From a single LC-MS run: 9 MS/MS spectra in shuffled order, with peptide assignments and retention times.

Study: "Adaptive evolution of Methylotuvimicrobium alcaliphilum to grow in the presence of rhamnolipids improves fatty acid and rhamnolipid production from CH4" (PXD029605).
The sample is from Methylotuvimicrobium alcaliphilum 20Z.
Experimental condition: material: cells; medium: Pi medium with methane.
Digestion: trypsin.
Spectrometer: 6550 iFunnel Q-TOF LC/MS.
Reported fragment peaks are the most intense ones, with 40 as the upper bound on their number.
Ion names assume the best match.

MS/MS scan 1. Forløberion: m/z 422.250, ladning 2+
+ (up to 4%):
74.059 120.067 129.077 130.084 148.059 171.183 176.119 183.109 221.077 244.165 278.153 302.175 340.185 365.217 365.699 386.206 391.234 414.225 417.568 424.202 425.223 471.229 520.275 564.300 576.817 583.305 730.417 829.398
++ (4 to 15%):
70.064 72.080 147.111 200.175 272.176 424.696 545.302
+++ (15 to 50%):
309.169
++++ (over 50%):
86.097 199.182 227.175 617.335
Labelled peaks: 147.111 y1, 278.153 y2, 391.234 y3, 520.275 y4, 617.335 y5, 309.169 y5 2+, 730.417 y6, 227.175 b2, 199.182 a2, 340.185 internal LPE, 471.229 internal PELM, 70.064 immonium P, 86.097 immonium L/I
Proposed peptide: ILPELMK (confidence 99%)
RT: 24.4 min

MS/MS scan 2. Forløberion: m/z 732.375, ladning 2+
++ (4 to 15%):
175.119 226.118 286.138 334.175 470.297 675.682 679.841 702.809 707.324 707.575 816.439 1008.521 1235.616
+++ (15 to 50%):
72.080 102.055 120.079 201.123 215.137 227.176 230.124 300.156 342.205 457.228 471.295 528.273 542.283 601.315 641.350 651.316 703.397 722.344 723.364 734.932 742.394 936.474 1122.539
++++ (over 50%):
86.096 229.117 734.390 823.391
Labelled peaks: 175.119 y1, 722.344 y6, 823.391 y7, 936.474 y8, 1122.539 y10, 1235.616 y11, 229.117 b2, 342.205 b3, 457.228 b4, 641.350 b6, 742.394 b7, 201.123 a2, 723.364 precursor-H2O 2+, 215.137 internal LT, 300.156 internal LDA, 72.080 immonium V, 86.096 immonium L/I, 102.055 immonium E, 120.079 immonium F
Proposed peptide: VELDALTADDFVR (confidence 90%)
RT: 45.0 min

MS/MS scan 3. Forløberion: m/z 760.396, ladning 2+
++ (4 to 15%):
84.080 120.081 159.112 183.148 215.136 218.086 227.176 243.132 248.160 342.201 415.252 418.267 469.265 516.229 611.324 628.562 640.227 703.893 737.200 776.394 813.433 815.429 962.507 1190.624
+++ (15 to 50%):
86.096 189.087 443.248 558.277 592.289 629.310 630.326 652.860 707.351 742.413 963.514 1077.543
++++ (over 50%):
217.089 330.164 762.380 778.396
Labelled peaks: 248.160 y2, 418.267 y4, 707.351 y7, 778.396 y8, 962.507 y10, 1077.543 y11, 1190.624 y12, 330.164 b3, 443.248 b4, 558.277 b5, 629.310 b6, 813.433 b8, 189.087 a2, 415.252 a4, 215.136 internal LT, 227.176 internal LI, 243.132 internal EL, 342.201 internal LID, 84.080 immonium K-NH3, 86.096 immonium L/I
Proposed peptide: SELIDAIADSSGLTK (confidence 99%)
RT: 44.0 min

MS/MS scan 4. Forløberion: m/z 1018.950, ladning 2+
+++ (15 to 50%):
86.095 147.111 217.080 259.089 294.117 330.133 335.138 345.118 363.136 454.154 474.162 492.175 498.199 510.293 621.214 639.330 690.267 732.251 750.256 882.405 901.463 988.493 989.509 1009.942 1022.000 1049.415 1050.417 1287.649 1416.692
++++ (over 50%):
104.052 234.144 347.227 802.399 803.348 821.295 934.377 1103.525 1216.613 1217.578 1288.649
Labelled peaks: 147.111 y1, 234.144 y2, 347.227 y3, 510.293 y4, 639.330 y5, 802.399 y6, 901.463 y7, 988.493 y8, 1103.525 y9, 1216.613 y10, 1287.649 y11, 1416.692 y12, 363.136 b4, 492.175 b5, 621.214 b6, 750.256 b7, 821.295 b8, 934.377 b9, 1049.415 b10, 345.118 b4-H2O, 474.162 b5-H2O, 732.251 b7-H2O, 335.138 a4, 1009.942 precursor-H2O 2+, 217.080 internal SE, 259.089 internal EE, 86.095 immonium L/I, 104.052 immonium M, 1050.417 b10 iso1, 1288.649 y11 iso1
Proposed peptide: SGMSEEEAIDSVYEYLSK (confidence 99%)
RT: 63.6 min

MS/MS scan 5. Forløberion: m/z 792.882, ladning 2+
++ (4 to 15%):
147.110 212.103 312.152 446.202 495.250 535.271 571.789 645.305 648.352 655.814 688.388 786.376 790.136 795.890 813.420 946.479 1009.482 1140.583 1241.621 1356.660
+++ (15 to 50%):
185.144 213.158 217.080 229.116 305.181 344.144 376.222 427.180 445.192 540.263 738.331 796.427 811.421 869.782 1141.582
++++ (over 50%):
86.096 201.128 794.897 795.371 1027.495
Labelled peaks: 305.181 y3, 535.271 y5, 648.352 y6, 811.421 y7, 1027.495 y9, 1140.583 y10, 1241.621 y11, 1356.660 y12, 229.116 b2, 344.144 b3, 445.192 b4, 645.305 b6, 1009.482 y9-H2O, 427.180 b4-H2O, 540.263 b5-H2O, 217.080 internal DT, 86.096 immonium L/I, 1141.582 y10 iso1
Proposed peptide: DIDTLSEYITETGK (confidence 99%)
RT: 41.9 min

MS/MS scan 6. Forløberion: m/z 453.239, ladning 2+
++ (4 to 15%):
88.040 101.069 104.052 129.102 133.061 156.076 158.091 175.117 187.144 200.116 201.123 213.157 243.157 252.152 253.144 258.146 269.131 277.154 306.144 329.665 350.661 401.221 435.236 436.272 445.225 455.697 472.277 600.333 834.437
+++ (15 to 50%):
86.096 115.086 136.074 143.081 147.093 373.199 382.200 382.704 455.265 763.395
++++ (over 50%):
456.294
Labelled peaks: 472.277 y4, 600.333 y5, 763.395 y6, 382.200 y6 2+, 834.437 y7, 143.081 b2, 306.144 b3, 129.102 y1-H2O, 258.146 y2-H2O, 373.199 y6-H2O 2+, 115.086 a2, 101.069 immonium Q, 136.074 immonium Y
Proposed peptide: AAYQVPEK (confidence 99%)
RT: 7.2 min

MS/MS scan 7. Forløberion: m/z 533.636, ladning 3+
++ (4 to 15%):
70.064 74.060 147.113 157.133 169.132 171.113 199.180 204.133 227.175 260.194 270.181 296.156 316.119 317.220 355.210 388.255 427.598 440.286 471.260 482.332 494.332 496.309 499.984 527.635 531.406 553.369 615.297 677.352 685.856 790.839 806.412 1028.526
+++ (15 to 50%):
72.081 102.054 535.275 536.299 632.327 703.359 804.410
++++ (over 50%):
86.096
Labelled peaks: 147.113 y1, 74.060 y1 2+, 204.133 y2, 317.220 y3, 388.255 y4, 632.327 y6, 703.359 y7, 804.410 y8, 171.113 b2, 270.181 b3, 482.332 b5, 553.369 b6, 615.297 y6-NH3, 1028.526 y10-H2O, 527.635 precursor-H2O 3+, 72.081 immonium V, 86.096 immonium L/I, 102.054 immonium E
Proposed peptide: IGVLVALETADEALGK (confidence 99%)
RT: 66.6 min

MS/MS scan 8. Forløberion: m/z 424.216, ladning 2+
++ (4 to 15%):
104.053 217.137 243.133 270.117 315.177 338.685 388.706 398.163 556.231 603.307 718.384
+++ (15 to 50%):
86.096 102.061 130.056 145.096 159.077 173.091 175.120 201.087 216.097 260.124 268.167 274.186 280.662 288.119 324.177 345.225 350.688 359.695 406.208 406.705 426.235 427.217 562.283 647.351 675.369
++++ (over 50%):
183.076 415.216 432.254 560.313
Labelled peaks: 175.120 y1, 274.186 y2, 345.225 y3, 432.254 y4, 560.313 y5, 280.662 y5 2+, 647.351 y6, 324.177 y6 2+, 718.384 y7, 359.695 y7 2+, 201.087 b2, 288.119 b3, 315.177 y6-H2O 2+, 350.688 y7-H2O 2+, 183.076 b2-H2O, 398.163 b4-H2O, 556.231 b6-H2O, 173.091 a2, 260.124 a3, 415.216 precursor-H2O 2+, 159.077 internal AS, 216.097 internal SQ
Proposed peptide: (+42.01)-SASQSAVR (confidence 99%)
RT: 5.8 min

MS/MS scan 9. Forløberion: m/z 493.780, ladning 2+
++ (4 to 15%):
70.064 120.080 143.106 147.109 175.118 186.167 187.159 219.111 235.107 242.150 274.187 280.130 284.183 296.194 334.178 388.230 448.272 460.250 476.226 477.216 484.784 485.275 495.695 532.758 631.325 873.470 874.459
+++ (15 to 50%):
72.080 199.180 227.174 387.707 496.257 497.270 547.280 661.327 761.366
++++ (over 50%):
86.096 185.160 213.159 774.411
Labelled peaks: 175.118 y1, 274.187 y2, 460.250 y4, 547.280 y5, 661.327 y6, 774.411 y7, 387.707 y7 2+, 873.470 y8, 213.159 b2, 484.784 precursor-H2O 2+, 485.275 precursor-NH3 2+, 72.080 immonium V, 86.096 immonium L/I
Proposed peptide: LVLNSGEVR (confidence 90%)
RT: 11.4 min